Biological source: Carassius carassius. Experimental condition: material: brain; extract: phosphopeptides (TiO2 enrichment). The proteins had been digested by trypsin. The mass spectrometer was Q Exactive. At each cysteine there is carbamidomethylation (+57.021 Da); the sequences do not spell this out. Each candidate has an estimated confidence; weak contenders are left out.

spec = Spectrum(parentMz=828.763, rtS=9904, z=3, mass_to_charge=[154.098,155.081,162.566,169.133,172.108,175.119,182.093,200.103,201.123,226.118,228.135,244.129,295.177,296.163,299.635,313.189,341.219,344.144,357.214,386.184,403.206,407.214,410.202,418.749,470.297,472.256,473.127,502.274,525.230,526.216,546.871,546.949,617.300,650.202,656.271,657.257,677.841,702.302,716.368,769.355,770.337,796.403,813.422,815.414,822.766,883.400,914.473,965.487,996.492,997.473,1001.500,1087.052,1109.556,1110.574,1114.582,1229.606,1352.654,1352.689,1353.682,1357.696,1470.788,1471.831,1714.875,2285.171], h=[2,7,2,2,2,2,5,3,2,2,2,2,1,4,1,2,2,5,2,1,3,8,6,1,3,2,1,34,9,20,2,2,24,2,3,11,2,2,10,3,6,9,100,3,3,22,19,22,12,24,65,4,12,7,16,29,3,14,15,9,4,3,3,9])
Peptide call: QALDDMLNILKDISTPVDVNNR
Reliability: 0.99
PTMs: none
Share of listed intensity explained: 88%
Backbone bonds with an ion: 14 of 21
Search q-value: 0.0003
Neutral mass: 2483.267 Da
Residues the ladder does not order: Q1-A2, D4-I9
Peaks accounted for: 175.119 y1, 403.206 y3, 502.274 y4, 617.300 y5, 716.368 y6, 813.422 y7, 407.214 y7^2+, 914.473 y8, 1001.500 y9, 1114.582 y10, 1229.606 y11, 1357.696 y12, 1470.788 y13, 2285.171 y20, 200.103 b2, 313.189 b3, 386.184 y3-NH3, 796.403 y7-NH3, 182.093 b2-H2O, 295.177 b3-H2O, 296.163 b3-NH3, 410.202 b4-H2O, 525.230 b5-H2O, 526.216 b5-NH3, 656.271 b6-H2O, 657.257 b6-NH3, 769.355 b7-H2O, 770.337 b7-NH3, 883.400 b8-H2O, 996.492 b9-H2O, 997.473 b9-NH3, 1109.556 b10-H2O, 1352.689 b12-H2O, 1353.682 b12-NH3, 172.108 a2, 822.766 p-H2O^3+, 201.123 int(IS), 228.135 int(LN), 244.129 int(KD), 341.219 int(LNI), 344.144 int(LDD), 357.214 int(LKD), 470.297 int(ILKD), 472.256 int(MLNI)